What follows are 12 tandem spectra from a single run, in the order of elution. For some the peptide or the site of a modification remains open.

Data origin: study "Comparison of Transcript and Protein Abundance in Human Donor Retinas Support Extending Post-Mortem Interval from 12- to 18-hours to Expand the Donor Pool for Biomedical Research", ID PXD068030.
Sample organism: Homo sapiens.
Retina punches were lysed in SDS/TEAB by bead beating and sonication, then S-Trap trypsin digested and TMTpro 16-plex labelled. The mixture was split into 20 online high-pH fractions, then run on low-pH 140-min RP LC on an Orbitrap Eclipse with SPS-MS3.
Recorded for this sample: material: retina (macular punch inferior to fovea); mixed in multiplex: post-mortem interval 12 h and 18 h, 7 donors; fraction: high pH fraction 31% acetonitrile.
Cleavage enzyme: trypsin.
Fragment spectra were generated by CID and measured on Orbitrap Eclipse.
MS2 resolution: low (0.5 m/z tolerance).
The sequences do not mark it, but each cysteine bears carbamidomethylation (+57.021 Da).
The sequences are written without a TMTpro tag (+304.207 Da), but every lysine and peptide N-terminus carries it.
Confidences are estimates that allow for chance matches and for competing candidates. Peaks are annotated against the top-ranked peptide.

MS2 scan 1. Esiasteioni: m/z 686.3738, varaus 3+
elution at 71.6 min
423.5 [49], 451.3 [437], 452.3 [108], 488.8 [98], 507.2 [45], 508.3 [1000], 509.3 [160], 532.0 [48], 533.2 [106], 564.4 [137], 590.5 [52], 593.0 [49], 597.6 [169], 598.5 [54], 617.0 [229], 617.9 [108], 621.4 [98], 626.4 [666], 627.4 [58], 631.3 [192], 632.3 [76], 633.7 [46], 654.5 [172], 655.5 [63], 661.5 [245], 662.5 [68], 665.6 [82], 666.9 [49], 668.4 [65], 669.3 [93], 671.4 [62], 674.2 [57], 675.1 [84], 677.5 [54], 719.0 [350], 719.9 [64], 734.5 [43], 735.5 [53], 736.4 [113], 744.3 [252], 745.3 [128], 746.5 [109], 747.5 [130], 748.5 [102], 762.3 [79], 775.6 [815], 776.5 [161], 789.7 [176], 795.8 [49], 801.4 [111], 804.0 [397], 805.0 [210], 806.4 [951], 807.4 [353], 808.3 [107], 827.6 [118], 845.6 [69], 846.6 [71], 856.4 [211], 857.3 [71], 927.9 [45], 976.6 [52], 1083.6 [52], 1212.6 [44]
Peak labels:
451.3,y1
508.3,y2
621.4,y3
736.4,y4
626.4,y9++
533.2,b2
806.4,b4
661.5,b9++
719.0,b10++
775.6,b11++
804.0,b12++
617.0,b8-H2O++
452.3,y1 M+1
509.3,y2 M+1
Candidate peptides: {"PMCIPPSYADLGK": 0.99}
Intensity explained: 54%

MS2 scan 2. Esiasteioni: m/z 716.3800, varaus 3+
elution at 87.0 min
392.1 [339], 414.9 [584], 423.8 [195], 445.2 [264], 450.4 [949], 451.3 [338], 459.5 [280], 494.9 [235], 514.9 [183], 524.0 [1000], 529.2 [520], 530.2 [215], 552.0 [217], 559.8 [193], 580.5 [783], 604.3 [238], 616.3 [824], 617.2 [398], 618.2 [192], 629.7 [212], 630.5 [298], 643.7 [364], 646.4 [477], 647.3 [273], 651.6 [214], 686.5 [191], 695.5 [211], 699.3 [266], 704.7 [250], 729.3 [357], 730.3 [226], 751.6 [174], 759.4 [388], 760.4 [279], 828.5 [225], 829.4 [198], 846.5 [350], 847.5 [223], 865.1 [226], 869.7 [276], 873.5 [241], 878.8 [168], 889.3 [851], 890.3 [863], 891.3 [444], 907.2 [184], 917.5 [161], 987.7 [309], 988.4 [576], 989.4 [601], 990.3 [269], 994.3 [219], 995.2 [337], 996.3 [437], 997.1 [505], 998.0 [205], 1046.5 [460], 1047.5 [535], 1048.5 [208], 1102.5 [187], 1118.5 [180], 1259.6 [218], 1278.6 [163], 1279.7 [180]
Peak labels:
392.1,y3
529.2,y4
616.3,y5
729.3,y6
889.3,y7
445.2,y7++
988.4,y8
494.9,y8++
651.6,y11++
751.6,y13++
646.4,b3
759.4,b4
846.5,b5
917.5,b6
1046.5,b7
580.5,b8++
629.7,b9++
878.8,b13++
907.2,b14++
828.5,b5-H2O
869.7,b13-H2O++
530.2,y4 M+1
617.2,y5 M+1
847.5,b5 M+1
Candidate peptides: {"VLELSAELVCLSHGCR": 0.99}
Intensity explained: 40%

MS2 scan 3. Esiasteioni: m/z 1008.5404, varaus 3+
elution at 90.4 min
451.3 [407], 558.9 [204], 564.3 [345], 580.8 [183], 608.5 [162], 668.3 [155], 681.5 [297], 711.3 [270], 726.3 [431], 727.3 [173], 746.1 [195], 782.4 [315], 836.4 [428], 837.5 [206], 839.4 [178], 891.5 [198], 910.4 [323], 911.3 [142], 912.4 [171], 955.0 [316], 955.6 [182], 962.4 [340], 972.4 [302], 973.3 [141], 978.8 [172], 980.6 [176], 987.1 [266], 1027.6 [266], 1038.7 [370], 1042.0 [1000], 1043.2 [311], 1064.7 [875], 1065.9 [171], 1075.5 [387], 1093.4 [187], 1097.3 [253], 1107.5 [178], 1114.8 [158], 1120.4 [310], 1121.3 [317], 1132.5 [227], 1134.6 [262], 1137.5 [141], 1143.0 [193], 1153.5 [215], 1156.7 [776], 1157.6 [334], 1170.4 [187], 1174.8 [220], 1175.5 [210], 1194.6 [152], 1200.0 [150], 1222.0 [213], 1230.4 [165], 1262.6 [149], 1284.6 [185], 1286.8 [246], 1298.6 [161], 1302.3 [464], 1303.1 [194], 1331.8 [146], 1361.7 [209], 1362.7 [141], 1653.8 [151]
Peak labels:
451.3,y1
564.3,y2
711.3,y3
782.4,y4
910.4,y5
1038.7,y6
1153.5,y7
980.6,y14++
891.5,b5
962.4,b6
1134.6,b8
1262.6,b9
1361.7,b10
681.5,b10++
746.1,b11++
1653.8,b12
1121.3,b17++
1156.7,b18++
1230.4,b19++
1286.8,b20++
911.3,y5 M+1
1362.7,b10 M+1
Candidate peptides: {"FVLNLATAQVEYSEDQQAM(ox)LK isolated at M+1": 0.99}
Intensity explained: 35%

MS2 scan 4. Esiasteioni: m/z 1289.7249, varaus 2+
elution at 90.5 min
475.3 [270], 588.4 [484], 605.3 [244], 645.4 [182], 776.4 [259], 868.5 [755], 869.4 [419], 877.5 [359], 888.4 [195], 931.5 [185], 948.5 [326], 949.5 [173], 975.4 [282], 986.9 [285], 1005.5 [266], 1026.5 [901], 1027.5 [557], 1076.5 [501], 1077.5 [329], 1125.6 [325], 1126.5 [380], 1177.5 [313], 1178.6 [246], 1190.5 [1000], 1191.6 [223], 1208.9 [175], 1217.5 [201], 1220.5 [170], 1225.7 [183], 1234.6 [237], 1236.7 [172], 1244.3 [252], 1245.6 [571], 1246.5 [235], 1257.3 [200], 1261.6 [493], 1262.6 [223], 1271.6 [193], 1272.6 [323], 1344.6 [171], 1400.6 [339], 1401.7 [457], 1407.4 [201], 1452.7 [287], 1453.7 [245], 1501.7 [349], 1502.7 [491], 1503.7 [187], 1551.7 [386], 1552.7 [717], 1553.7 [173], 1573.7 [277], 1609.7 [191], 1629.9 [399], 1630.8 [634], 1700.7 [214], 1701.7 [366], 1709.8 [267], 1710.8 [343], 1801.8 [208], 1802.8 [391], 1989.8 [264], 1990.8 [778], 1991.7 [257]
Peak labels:
868.5,y8
1026.5,y10
1125.6,y11
1272.6,y12
1400.6,y14
1501.7,y15
1629.9,y17
1700.7,y18
1801.8,y19
1989.8,y21
475.3,b2
588.4,b3
645.4,b4
776.4,b5
877.5,b6
948.5,b7
1005.5,b8
1076.5,b9
1177.5,b10
1234.6,b11
1452.7,b13
1551.7,b14
1709.8,b16
869.4,y8 M+1
949.5,b7 M+1
1027.5,y10 M+1
1077.5,b9 M+1
1178.6,b10 M+1
1453.7,b13 M+1
1710.8,b16 M+1
Candidate peptides: {"AVIGMTAGATGAFVGTPAEVALIR isolated at M+1": 0.99}
Intensity explained: 49%

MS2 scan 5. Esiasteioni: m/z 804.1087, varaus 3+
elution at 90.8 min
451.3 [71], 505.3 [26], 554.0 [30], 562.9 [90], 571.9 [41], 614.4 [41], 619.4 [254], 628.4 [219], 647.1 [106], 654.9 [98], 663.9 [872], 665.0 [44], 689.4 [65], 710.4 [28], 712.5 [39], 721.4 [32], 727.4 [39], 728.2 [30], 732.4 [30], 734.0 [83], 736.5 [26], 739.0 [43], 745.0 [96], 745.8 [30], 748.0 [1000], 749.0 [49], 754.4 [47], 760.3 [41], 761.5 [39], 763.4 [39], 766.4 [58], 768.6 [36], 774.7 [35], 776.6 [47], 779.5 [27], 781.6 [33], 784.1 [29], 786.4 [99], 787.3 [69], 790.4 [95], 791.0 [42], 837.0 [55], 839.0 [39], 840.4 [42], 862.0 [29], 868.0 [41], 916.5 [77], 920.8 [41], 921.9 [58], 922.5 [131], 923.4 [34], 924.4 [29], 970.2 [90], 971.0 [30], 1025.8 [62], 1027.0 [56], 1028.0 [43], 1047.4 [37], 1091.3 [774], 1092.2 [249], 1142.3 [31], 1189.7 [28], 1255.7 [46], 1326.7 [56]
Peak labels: nothing assigned
Candidate peptides: no peptide assigned

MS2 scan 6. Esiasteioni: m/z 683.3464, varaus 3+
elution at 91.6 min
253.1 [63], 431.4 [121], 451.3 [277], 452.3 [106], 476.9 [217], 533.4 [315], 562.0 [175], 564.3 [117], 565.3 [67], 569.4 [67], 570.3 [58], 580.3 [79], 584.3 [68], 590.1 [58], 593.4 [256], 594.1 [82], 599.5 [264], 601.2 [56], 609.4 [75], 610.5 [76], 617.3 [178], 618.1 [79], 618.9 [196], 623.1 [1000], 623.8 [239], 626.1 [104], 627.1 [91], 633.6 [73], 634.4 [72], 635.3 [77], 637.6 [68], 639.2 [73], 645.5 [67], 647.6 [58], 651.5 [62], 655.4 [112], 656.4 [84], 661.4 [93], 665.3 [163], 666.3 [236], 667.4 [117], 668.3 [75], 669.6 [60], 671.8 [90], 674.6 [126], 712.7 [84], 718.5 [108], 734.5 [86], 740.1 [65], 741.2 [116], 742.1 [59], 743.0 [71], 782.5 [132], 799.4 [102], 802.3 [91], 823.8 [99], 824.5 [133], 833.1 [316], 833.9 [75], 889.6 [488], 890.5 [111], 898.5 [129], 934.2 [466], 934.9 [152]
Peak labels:
253.1,y2
580.3,b2
533.4,b6++
562.0,b7++
626.1,b8++
718.5,b10++
782.5,b11++
833.1,b12++
898.5,b13++
934.2,b14++
666.3,y6-H2O
889.6,b13-H2O++
667.4,y6-H2O M+1
Candidate peptides: {"FQLCVLGQNAQTMAY": 0.60, "something unlisted": 0.40}

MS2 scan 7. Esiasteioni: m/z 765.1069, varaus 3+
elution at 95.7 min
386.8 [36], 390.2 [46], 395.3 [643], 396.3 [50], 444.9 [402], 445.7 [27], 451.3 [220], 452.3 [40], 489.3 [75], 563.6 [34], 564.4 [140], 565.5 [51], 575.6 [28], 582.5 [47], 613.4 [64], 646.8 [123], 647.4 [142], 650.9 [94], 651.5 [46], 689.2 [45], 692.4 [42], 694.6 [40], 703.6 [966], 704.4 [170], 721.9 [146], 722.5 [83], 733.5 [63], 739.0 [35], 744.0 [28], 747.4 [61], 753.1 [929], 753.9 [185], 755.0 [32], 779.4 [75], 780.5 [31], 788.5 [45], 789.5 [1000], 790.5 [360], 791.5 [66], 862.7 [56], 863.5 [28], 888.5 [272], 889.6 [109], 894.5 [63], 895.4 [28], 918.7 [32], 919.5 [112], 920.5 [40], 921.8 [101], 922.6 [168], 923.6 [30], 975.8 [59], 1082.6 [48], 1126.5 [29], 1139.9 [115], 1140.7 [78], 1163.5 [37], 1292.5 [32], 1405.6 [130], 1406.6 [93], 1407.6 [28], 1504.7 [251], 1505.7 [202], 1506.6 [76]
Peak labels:
451.3,y1
564.4,y2
692.4,y3
789.5,y4
395.3,y4++
888.5,y5
444.9,y5++
489.3,b2
733.5,b4
919.5,b5
1163.5,b7
582.5,b7++
1292.5,b8
646.8,b8++
1405.6,b9
703.6,b9++
1504.7,b10
753.1,b10++
921.8,b13++
744.0,b10-H2O++
452.3,y1 M+1
565.5,y2 M+1
790.5,y4 M+1
889.6,y5 M+1
920.5,b5 M+1
1406.6,b9 M+1
1505.7,b10 M+1
Candidate peptides: {"ALPFWN(deam)EEIVPQIK": 0.95}
Intensity explained: 73%

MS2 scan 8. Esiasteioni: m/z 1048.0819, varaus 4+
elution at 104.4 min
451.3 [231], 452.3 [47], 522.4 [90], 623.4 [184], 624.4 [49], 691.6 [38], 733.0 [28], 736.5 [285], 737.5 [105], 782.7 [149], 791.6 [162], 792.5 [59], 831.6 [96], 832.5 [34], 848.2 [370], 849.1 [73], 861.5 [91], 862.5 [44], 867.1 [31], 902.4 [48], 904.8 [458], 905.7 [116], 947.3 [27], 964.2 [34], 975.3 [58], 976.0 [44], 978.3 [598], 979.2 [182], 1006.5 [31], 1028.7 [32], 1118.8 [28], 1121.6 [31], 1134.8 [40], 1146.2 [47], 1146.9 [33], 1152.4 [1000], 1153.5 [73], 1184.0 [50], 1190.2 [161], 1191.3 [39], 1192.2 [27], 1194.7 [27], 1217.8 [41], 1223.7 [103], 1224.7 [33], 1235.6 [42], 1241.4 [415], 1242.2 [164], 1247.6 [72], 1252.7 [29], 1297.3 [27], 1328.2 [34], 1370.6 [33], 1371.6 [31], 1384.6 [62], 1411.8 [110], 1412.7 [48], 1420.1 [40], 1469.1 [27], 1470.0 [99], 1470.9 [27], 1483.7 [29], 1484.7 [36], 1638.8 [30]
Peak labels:
451.3,y1
522.4,y2
623.4,y3
736.5,y4
1006.5,y7
1121.6,y8
1252.7,y9
861.5,b6
691.6,b11++
791.6,b13++
848.2,b14++
904.8,b15++
978.3,b16++
1134.8,b19++
452.3,y1 M+1
624.4,y3 M+1
737.5,y4 M+1
862.5,b6 M+1
Candidate peptides: {"GITSVVPSHQATVLLFEPSN(deam)GTLLAVMDGNVITAK": 0.80, "GITSVVPSHQ(deam)ATVLLFEPSNGTLLAVMDGNVITAK": 0.10}
Same sequence; the site is what is uncertain.

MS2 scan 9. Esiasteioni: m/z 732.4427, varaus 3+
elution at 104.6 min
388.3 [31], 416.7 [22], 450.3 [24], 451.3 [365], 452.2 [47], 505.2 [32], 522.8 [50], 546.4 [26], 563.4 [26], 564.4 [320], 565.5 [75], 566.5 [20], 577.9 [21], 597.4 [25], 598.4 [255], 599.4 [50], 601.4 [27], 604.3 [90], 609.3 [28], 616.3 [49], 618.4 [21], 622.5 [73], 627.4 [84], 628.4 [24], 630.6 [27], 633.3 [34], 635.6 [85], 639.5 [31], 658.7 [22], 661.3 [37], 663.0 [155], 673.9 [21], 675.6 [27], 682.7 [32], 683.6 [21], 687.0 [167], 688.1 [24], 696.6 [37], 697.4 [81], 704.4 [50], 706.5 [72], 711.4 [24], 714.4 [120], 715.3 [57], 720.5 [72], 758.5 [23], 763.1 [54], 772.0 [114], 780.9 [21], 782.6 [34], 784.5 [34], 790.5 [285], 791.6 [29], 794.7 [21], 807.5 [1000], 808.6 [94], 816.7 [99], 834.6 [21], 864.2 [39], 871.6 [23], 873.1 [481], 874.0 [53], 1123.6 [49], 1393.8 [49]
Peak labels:
451.3,y1
564.4,y2
635.6,y3
505.2,b2
604.3,b3
522.8,b7++
622.5,b9++
687.0,b10++
780.9,b12++
816.7,b13++
873.1,b14++
546.4,y2-H2O
618.4,y3-NH3
772.0,b12-H2O++
807.5,b13-H2O++
452.2,y1 M+1
565.5,y2 M+1
Candidate peptides: {"SLVEVVLQAESTALK": 0.90}
Intensity explained: 56%

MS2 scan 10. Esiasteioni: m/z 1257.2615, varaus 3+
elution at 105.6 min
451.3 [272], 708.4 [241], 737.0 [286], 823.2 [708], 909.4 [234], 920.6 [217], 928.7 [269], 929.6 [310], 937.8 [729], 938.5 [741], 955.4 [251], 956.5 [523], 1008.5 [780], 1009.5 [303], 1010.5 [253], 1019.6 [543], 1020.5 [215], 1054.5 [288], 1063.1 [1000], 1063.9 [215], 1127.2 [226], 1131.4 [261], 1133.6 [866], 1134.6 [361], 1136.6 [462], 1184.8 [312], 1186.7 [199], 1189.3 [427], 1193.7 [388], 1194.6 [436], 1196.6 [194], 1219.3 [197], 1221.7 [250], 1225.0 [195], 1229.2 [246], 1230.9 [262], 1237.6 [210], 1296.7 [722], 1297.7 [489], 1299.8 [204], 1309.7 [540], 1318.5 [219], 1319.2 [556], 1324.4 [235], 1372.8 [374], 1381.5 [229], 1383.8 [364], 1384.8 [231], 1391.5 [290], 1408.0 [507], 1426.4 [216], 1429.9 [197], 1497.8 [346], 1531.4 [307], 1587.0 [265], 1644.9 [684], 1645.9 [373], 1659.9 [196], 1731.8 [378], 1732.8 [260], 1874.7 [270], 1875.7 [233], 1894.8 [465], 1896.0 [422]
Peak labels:
451.3,y1
708.4,y3
1008.5,y6
1194.6,y8
1309.7,y9
737.0,y10++
909.4,y13++
1874.7,y14
937.8,y14++
1019.6,y15++
1063.1,y16++
1136.6,y17++
1193.7,y18++
1318.5,y20++
1133.6,b7
1296.7,b8
1383.8,b9
1497.8,b10
1644.9,b11
1731.8,b12
1894.8,b13
1230.9,b18++
1381.5,b21++
1531.4,b24++
1659.9,b26++
1221.7,b18-H2O++
1009.5,y6 M+1
1134.6,b7 M+1
1297.7,b8 M+1
1384.8,b9 M+1
1645.9,b11 M+1
1732.8,b12 M+1
1875.7,y14 M+1
1896.0,b13 M+1
Candidate peptides: {"LSWIDTLYSNFSYGTDEYDGEGNEEQK isolated at M+1": 0.98}
Intensity explained: 60%

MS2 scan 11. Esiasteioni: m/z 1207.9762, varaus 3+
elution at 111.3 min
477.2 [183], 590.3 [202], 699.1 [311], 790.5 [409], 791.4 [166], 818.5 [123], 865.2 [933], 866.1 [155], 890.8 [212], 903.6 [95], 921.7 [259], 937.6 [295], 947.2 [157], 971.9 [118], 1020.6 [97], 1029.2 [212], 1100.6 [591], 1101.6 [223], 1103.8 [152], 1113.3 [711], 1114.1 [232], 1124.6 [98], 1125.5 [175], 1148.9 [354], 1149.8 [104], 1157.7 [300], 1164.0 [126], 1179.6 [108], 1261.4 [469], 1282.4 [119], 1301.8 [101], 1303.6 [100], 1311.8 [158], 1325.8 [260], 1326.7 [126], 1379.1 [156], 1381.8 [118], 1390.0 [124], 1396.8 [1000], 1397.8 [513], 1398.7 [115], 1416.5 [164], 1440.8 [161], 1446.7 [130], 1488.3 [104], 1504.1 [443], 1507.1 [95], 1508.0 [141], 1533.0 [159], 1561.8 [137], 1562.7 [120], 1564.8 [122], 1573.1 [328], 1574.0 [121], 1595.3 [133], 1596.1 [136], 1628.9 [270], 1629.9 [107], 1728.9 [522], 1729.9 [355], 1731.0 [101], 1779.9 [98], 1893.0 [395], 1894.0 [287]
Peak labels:
477.2,y4
590.3,y5
903.6,y8
1103.8,y10
1728.9,y16
865.2,y16++
921.7,y17++
1029.2,y20++
1113.3,y22++
1148.9,y23++
1261.4,y26++
937.6,b6
1100.6,b7
1157.7,b8
1325.8,b10
1396.8,b11
699.1,b11++
1564.8,b13
1779.9,b16
890.8,b16++
1893.0,b17
947.2,b17++
1303.6,b24++
1573.1,b29++
790.5,y7 or b5
1416.5,y28++ or b26++
1101.6,b7 M+1
1326.7,b10 M+1
1397.8,b11 M+1
1729.9,y16 M+1
1894.0,b17 M+1
Candidate peptides: {"EATALFYGPAAPASGALPEGQVDSLLSIISSQR isolated at M+1": 0.90}
Intensity explained: 69%

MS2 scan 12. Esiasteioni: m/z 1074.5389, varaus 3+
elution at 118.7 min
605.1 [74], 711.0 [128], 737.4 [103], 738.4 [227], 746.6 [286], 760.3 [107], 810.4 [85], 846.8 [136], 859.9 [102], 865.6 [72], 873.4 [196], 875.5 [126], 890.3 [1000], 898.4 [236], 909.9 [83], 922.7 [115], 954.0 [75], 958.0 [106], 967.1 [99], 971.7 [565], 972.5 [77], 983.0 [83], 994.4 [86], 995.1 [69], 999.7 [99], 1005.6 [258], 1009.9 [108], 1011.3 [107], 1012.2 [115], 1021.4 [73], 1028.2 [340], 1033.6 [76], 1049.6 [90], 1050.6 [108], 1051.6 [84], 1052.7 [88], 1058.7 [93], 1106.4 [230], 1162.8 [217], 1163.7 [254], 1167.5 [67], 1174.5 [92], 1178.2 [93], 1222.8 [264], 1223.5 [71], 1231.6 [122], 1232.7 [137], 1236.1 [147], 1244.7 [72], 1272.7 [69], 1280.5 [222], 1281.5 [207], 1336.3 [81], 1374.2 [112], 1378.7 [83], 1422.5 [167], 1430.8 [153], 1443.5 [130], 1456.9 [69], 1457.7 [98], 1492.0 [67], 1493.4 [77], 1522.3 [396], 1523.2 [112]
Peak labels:
898.4,y7
1011.3,y8
1167.5,y10
1280.5,y11
1443.5,y12
738.4,b4
1050.6,b8
1163.7,b9
1492.0,b12
890.3,b15++
971.7,b16++
1028.2,b17++
1106.4,b19++
1162.8,b20++
1236.1,b21++
1522.3,b26++
605.1,y5-NH3
994.4,y8-NH3
1033.6,b8-NH3
1456.9,b25-H2O++
1051.6,b8 M+1
1281.5,y11 M+1
Candidate peptides: {"FQSAAIGALQEASEAYLVGLFEDTNLC": 0.90}
Intensity explained: 51%